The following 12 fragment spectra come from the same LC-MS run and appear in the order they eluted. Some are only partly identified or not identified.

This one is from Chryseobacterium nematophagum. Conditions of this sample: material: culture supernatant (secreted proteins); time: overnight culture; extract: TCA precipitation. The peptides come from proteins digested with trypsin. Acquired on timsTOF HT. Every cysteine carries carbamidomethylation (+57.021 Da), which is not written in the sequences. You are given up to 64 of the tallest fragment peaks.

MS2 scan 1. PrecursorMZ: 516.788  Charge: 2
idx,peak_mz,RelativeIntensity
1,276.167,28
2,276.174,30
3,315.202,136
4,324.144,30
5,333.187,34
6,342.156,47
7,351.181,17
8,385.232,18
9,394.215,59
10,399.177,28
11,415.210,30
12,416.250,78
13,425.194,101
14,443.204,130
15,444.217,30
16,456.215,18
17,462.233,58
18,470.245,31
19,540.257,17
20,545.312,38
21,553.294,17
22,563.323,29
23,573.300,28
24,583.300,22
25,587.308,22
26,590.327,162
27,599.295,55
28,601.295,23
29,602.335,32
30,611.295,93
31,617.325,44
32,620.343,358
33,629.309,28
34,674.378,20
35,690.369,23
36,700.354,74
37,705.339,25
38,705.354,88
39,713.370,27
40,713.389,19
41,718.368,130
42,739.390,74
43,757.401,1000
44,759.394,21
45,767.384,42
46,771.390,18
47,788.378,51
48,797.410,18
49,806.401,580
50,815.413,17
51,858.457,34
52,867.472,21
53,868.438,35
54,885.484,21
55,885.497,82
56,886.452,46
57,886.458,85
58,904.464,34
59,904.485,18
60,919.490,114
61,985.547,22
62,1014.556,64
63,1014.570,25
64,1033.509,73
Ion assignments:
- y3+, 315.202
- y4+, 416.250
- y5+, 563.323
- y6+, 620.343
- y7+, 757.401
- y8+, 885.497
- b2+, 276.174
- b4+, 470.245
- b5+, 617.325
- b6+, 718.368
- b7+, 815.413
- b8+, 886.458
- y5-H2O+, 545.312
- y6-H2O+, 602.335
- y7-H2O+, 739.390
- y8-H2O+, 867.472
- b6-H2O+, 700.354
- b7-H2O+, 797.410
- b8-H2O+, 868.438
- a3+, 385.232
- a6+, 690.369
- int HGF, 342.156
- int HGFT, 443.204
Proposed peptide: FKHGFTPAK - very strong, 99%
PTMs: none
Matched intensity: 53%
Neutral mass: 1031.561 Da
Another precursor seems to contribute: IITDKETGR, charge 2, m/z 516.79; its peaks: y3+ 333.187, y4+ 462.233, y5+ 590.327, y6+ 705.354, y7+ 806.401, b8+ 858.457, y8+ 919.490

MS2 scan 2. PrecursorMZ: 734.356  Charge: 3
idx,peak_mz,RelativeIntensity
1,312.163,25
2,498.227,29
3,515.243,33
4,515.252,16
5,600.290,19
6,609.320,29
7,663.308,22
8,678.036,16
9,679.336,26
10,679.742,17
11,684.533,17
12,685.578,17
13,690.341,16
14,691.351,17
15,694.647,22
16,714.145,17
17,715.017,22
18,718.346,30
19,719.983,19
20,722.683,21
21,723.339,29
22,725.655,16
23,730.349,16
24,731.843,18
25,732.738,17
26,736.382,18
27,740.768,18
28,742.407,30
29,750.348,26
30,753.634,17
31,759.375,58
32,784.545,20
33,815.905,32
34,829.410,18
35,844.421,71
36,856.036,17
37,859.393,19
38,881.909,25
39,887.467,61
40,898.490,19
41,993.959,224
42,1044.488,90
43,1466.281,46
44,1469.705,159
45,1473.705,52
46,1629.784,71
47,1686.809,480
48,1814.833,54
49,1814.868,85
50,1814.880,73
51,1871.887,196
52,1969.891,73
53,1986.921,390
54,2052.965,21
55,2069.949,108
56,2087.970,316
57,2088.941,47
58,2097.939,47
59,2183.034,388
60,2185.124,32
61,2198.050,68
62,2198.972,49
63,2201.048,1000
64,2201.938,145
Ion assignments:
- y7+, 759.375
- y8+, 887.467
- y12++, 690.341
- y14+, 1629.784
- y15+, 1686.809
- y16+, 1814.868
- y17+, 1871.887
- y18+, 1986.921
- y18++, 993.959
- y19+, 2087.970
- y19++, 1044.488
- b5+, 515.243
- y18-NH3+, 1969.891
- y19-H2O+, 2069.949
- precursor+, 2201.048
Proposed peptide: LTDGQGYSYETVKNDQAGVR - strong, 90%
PTMs: none
Matched intensity: 62%
Neutral mass: 2200.046 Da

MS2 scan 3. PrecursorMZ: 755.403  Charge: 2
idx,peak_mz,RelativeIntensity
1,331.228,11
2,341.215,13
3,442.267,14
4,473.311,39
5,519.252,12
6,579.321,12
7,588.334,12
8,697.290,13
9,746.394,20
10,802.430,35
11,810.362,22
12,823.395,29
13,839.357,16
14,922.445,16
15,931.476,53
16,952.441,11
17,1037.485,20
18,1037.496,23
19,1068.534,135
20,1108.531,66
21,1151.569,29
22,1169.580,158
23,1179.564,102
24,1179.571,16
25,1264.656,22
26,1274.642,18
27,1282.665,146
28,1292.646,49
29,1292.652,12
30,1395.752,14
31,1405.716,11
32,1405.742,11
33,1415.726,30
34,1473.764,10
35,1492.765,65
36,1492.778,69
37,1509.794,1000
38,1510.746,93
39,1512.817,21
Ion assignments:
- y3+, 331.228
- y5+, 473.311
- y6+, 588.334
- y8+, 802.430
- y9+, 931.476
- y10+, 1068.534
- y11+, 1169.580
- y12+, 1282.665
- y13+, 1395.752
- b3+, 341.215
- b4+, 442.267
- b5+, 579.321
- b7+, 823.395
- b9+, 1037.485
- b9++, 519.252
- b10+, 1108.531
- b11+, 1179.564
- b12+, 1292.646
- y11-H2O+, 1151.569
- y12-H2O+, 1264.656
- b12-H2O+, 1274.642
- precursor-H2O++, 746.394
- precursor+, 1509.794
Proposed peptide: NILTHEDVDAAIAK - very strong, 99%
PTMs: none
Matched intensity: 82%
Neutral mass: 1508.791 Da

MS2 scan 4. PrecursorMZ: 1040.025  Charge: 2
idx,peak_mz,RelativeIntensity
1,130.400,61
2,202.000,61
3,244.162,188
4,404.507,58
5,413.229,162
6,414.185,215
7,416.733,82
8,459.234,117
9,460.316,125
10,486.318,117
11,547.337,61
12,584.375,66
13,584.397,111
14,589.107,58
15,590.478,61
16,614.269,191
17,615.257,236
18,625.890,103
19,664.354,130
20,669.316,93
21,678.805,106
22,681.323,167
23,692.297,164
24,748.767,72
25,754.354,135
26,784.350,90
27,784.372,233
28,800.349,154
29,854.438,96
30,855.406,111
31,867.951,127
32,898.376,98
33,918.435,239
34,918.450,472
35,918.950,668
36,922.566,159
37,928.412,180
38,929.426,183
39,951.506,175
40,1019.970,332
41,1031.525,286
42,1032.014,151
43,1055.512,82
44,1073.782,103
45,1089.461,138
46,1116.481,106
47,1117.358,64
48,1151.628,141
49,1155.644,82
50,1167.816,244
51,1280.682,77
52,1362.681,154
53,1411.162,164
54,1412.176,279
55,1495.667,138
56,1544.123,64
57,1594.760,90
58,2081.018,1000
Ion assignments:
- y2+, 244.162
- y5+, 584.375
- y10+, 1151.628
- b5+, 614.269
- b7+, 800.349
- b8+, 928.412
- b10+, 1116.481
- b13+, 1495.667
- b14+, 1594.760
- b16++, 918.435
- precursor-NH3++, 1031.525
Proposed peptide: AEFHESVQGMHEIVIQPK - strong, 90%
PTMs: none
Matched intensity: 18%
Neutral mass: 2078.035 Da

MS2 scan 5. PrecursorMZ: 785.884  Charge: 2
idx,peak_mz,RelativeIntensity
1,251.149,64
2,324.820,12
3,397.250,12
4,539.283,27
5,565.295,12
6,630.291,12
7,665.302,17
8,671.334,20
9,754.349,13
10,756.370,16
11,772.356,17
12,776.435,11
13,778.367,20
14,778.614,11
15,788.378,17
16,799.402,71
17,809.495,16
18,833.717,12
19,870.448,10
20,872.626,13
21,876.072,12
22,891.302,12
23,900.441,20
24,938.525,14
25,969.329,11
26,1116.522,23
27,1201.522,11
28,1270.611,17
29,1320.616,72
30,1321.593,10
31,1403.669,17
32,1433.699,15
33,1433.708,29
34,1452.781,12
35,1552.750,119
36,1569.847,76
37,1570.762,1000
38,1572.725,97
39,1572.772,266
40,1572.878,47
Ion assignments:
- y5+, 539.283
- y7+, 799.402
- y8+, 900.441
- y10+, 1116.522
- y12+, 1320.616
- y13+, 1433.699
- b2+, 251.149
- b7+, 772.356
- b7-H2O+, 754.349
- b12-H2O++, 630.291
- precursor+, 1570.762
Proposed peptide: HLGFDTTPYGTSFK - strong, 90%
PTMs: none
Matched intensity: 58%
Neutral mass: 1569.753 Da

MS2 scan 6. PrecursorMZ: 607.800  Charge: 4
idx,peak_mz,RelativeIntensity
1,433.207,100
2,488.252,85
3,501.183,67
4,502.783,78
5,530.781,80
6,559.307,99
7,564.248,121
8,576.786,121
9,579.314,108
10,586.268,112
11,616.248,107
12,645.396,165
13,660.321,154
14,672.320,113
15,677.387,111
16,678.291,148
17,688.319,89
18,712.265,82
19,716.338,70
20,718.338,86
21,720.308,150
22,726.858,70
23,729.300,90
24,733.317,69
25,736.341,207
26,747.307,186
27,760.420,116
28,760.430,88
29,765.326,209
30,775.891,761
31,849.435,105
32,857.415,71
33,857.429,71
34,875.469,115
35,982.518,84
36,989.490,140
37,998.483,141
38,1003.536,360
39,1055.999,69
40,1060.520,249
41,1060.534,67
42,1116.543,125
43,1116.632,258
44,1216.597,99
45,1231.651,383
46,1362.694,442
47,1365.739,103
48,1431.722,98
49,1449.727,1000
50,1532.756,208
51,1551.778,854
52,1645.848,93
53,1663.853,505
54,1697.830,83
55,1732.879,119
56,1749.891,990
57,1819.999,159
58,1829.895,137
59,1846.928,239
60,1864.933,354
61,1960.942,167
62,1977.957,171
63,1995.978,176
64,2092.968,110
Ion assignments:
- y6+, 645.396
- y7+, 760.420
- y9+, 1003.536
- y10+, 1116.632
- y11+, 1231.651
- y12+, 1362.694
- y13+, 1449.727
- y14++, 775.891
- y15+, 1663.853
- y17+, 1864.933
- y18+, 1995.978
- y18++, 998.483
- y19++, 1055.999
- b4+, 433.207
- b5+, 564.248
- b6+, 678.291
- b7+, 765.326
- y8-H2O+, 857.429
- y13-H2O+, 1431.722
- y14-H2O+, 1532.756
- y15-H2O+, 1645.848
- y16-H2O+, 1732.879
- y17-H2O+, 1846.928
- y18-H2O+, 1977.957
- y18-H2O++, 989.490
- y19-H2O+, 2092.968
- b7-H2O+, 747.307
- int MDLK, 488.252
Proposed peptide: FVADMNSLTSMDLKDDAEKLGK - very strong, 99%
PTMs: none
Matched intensity: 55%
Neutral mass: 2427.171 Da

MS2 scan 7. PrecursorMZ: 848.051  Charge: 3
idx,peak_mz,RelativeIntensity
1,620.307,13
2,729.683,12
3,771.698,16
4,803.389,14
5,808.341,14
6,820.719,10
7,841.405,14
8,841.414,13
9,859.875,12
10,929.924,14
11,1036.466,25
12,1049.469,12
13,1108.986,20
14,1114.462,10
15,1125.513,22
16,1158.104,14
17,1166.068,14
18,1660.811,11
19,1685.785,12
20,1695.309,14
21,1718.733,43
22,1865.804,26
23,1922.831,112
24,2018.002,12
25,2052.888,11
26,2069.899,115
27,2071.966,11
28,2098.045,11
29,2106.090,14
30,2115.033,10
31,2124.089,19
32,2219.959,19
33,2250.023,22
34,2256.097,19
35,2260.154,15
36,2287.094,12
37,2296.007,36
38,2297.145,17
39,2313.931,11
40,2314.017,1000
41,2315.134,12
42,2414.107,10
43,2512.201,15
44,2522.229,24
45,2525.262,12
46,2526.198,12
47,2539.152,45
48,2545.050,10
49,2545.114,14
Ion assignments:
- y13+, 1718.733
- y13++, 859.875
- y14+, 1865.804
- y15+, 1922.831
- y16+, 2069.899
- y17++, 1108.986
- y18+, 2314.017
- b5+, 620.307
- y16-NH3+, 2052.888
- y18-CH4SO+, 2250.023
- y18-H2O+, 2296.007
Proposed peptide: DIPFFGFTDEQM[+15.9949]EEYM[+15.9949]KLNR - strong, 90%
PTMs: oxidation on M12 and oxidation on M16
Matched intensity: 71%
Neutral mass: 2541.131 Da

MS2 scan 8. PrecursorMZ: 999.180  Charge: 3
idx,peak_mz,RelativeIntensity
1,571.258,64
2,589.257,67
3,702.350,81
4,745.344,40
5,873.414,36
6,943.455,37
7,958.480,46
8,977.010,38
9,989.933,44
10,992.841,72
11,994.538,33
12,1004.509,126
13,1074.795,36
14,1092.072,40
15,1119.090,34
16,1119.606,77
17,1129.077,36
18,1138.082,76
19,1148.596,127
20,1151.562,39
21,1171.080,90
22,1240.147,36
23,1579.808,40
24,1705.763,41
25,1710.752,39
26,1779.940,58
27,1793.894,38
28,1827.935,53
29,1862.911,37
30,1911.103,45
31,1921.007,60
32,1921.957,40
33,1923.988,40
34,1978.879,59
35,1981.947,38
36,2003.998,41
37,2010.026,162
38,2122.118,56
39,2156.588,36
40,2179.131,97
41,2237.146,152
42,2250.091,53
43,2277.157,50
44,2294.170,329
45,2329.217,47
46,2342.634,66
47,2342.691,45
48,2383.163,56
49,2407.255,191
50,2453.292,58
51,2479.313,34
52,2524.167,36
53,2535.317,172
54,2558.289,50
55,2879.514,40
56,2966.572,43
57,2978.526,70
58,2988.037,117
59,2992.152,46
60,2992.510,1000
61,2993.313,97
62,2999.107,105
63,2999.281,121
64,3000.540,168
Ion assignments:
- y19+, 2010.026
- y22+, 2237.146
- y23+, 2294.170
- y24+, 2407.255
- y26+, 2535.317
- b7+, 702.350
- b10+, 873.414
- y23-NH3+, 2277.157
- b6-H2O+, 571.258
Proposed peptide: SMELGALGGGISGSGPSIFMLAEKEETAKK - weak, 60% / another sequence or form - weak, 40%
Neutral mass: 2994.518 Da

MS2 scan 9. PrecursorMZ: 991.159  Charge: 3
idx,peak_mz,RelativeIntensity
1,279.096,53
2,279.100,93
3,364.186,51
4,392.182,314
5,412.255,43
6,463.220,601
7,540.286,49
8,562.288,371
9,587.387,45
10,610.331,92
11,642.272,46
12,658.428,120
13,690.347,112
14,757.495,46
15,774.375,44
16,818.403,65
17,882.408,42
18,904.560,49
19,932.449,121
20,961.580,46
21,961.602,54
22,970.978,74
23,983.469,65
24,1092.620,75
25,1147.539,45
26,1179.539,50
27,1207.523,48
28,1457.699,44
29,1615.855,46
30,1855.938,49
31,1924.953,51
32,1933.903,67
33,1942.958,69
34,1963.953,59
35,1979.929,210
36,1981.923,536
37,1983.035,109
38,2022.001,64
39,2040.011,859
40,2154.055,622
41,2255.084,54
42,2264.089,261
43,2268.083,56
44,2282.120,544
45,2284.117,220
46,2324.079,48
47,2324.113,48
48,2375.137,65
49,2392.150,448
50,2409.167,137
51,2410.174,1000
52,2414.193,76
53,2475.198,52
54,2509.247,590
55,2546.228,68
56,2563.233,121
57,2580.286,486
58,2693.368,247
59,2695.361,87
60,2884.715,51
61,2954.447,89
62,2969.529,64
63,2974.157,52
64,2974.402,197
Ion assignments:
- y5+, 587.387
- y6+, 658.428
- y7+, 757.495
- y8+, 904.560
- y9+, 961.580
- y10+, 1092.620
- y16+, 1855.938
- y17+, 1942.958
- y18+, 2040.011
- y19+, 2154.055
- y20+, 2282.120
- y21+, 2410.174
- y22+, 2509.247
- y23+, 2580.286
- y24+, 2693.368
- b2+, 279.096
- b3+, 392.182
- b4+, 463.220
- b5+, 562.288
- b6+, 690.347
- b7+, 818.403
- b8+, 932.449
- y17-H2O+, 1924.953
- y18-H2O+, 2022.001
- y20-H2O+, 2264.089
- y21-H2O+, 2392.150
- y23-NH3+, 2563.233
- a3+, 364.186
- int LAVQ, 412.255
Proposed peptide: DYLAVQQNPSENDLYEMGFVAAQLKK - very strong, 99%
PTMs: none
Matched intensity: 71%
Neutral mass: 2970.455 Da

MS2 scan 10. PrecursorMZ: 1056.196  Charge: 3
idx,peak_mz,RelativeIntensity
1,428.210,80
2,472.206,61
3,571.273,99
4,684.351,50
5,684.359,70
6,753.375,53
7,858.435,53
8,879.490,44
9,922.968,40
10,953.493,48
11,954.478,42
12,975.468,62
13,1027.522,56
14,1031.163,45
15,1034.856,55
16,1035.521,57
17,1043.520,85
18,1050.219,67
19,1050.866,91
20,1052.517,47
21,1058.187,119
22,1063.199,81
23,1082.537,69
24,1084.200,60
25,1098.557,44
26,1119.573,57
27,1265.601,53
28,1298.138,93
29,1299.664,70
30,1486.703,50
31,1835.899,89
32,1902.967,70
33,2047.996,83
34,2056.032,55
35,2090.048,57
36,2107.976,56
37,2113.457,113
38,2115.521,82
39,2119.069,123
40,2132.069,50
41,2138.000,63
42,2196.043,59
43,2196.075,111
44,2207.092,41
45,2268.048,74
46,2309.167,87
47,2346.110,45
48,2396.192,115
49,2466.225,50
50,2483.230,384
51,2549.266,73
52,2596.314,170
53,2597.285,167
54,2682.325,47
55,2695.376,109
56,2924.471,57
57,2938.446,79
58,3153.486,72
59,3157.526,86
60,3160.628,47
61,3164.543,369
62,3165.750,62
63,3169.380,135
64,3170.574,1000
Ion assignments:
- y8+, 1035.521
- y15+, 1835.899
- y16++, 975.468
- y18+, 2196.075
- y18++, 1098.557
- y19+, 2309.167
- y20+, 2396.192
- y21+, 2483.230
- y22+, 2596.314
- y23+, 2695.376
- b4+, 472.206
- b5+, 571.273
- b6+, 684.359
- b8+, 858.435
- b19+, 2132.069
- y21-NH3+, 2466.225
- b7-H2O+, 753.375
- b9-H2O+, 953.493
- b9-NH3+, 954.478
Proposed peptide: ENDLVISSIFVNPTQFNNVDDLEKYPR - strong, 90%
PTMs: none
Matched intensity: 28%
Neutral mass: 3165.566 Da

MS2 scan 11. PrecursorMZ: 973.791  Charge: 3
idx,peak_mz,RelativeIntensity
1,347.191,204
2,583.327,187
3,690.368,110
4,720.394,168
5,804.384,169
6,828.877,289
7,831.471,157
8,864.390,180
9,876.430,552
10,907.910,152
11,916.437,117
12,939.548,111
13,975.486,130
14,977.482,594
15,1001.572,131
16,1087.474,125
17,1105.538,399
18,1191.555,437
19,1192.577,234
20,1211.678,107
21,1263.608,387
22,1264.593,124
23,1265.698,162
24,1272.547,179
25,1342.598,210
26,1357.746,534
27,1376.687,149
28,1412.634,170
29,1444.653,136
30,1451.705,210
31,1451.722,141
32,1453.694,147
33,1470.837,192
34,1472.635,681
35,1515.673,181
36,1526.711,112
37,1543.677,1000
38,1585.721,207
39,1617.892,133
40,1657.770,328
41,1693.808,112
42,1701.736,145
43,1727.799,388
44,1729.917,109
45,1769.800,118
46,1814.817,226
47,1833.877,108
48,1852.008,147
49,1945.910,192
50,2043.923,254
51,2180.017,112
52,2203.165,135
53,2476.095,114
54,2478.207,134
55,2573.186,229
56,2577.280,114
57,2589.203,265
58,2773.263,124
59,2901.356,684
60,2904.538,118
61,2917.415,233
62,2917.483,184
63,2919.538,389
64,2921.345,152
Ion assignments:
- y3+, 347.191
- y6+, 690.368
- y8+, 876.430
- y9+, 977.482
- y10+, 1105.538
- y11+, 1192.577
- y12+, 1263.608
- y13+, 1376.687
- y17+, 1833.877
- b10+, 1272.547
- b12+, 1472.635
- b13+, 1543.677
- b14++, 828.877
- b15+, 1727.799
- b15++, 864.390
- b16+, 1814.817
- b16++, 907.910
- b18+, 2043.923
- b23+, 2573.186
- b25+, 2773.263
- a13+, 1515.673
Proposed peptide: GSHYYLAMYWAEALASQTADTEIAEK - strong, 90%
PTMs: none
Matched intensity: 45%
Neutral mass: 2918.351 Da

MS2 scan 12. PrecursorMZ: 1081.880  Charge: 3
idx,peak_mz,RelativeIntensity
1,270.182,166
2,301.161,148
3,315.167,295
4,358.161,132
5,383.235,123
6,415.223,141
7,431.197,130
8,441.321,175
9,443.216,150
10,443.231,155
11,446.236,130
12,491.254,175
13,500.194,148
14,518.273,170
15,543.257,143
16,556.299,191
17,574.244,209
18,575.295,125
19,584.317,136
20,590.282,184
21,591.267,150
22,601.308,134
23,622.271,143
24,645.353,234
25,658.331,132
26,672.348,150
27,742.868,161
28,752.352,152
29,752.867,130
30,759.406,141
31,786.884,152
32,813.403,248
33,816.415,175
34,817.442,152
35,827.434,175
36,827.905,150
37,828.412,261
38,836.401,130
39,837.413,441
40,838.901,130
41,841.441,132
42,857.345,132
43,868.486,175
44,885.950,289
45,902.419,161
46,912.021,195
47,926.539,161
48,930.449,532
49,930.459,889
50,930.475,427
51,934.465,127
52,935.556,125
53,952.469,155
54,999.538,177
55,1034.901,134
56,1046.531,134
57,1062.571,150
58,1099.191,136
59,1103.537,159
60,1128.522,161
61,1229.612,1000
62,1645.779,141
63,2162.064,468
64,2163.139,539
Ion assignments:
- y4+, 446.236
- y7+, 759.406
- y8+, 816.415
- y10+, 930.459
- y13+, 1229.612
- b4+, 443.216
- b5+, 556.299
- b8+, 930.475
- y17-H2O++, 827.434
- int AVV, 270.182
- int MIGE, 431.197
Proposed peptide: EALELFINDPETEAVVMIGEIGGGLEAEAAR - strong, 90%
PTMs: none
Matched intensity: 27%
Neutral mass: 3242.618 Da